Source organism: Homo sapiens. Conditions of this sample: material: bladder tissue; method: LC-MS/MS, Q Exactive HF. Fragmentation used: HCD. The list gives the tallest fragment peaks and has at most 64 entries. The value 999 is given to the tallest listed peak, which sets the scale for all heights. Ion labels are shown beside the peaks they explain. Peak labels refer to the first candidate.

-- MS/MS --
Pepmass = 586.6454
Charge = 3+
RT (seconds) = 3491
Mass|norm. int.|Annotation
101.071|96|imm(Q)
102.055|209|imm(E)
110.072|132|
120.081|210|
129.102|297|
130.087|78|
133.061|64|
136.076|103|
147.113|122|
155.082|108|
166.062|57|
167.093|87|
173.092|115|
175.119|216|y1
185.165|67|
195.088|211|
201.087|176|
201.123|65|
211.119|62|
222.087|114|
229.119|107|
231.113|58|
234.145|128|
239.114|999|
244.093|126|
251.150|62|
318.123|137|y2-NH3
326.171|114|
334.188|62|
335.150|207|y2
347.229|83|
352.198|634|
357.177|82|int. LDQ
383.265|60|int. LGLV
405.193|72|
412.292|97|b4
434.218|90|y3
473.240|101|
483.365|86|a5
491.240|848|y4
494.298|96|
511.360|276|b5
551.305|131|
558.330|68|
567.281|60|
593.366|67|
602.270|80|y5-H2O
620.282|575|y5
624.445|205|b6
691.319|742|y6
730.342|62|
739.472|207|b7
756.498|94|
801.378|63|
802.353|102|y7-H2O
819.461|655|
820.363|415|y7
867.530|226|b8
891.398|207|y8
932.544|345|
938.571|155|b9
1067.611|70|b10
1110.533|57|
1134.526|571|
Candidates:
  KLGLVLDQAEAEGVC(cam)R (prob. 0.99)
Modified residues: carbamidomethylation on C15; Calculated monoisotopic mass: 1756.9142 Da; Precursor error: +0.1 ppm; Backbone bonds with an ion: 12 of 15; From protein: Calcyphosin (CAPS, Q13938); Order not fixed by the main ion series: K1-L4